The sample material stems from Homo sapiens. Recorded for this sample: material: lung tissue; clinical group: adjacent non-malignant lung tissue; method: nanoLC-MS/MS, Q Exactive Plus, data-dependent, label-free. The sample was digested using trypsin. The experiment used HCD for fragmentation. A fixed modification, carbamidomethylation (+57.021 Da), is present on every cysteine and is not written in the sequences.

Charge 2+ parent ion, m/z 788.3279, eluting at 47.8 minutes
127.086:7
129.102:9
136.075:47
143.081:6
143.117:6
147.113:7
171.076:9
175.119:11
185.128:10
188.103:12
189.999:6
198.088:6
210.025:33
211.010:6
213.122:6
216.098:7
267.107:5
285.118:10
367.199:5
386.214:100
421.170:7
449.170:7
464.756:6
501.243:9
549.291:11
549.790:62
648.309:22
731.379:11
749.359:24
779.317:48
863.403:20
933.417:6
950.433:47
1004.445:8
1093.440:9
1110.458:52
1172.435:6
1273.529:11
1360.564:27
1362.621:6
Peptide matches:
  QSSYCSNTFDGPGR [0.99]
Formula: C64H94N20O25S | Precursor error: -0.5 ppm | Matched intensity: 68% | Bonds covered: 10 of 13 | From protein: Matrix metalloproteinase-19 (MMP19, Q99542) | Organism: Homo sapiens | Precursor neutral mass: 1574.641 Da
Annotated peaks:
y4 386.214
y10 1110.458
precursor-H2O++ 779.317
Y immonium 136.075
y9 950.433
y12 1360.564
y7 749.359
y6 648.309
y8 863.403
a2 188.103
y11 1273.529
y1 175.119
b3-H2O 285.118
y5 501.243
y10-NH3 1093.440
b2 216.098
b4-NH3 449.170
int. TFDG 421.170
b10-H2O 1172.435
b2-H2O 198.088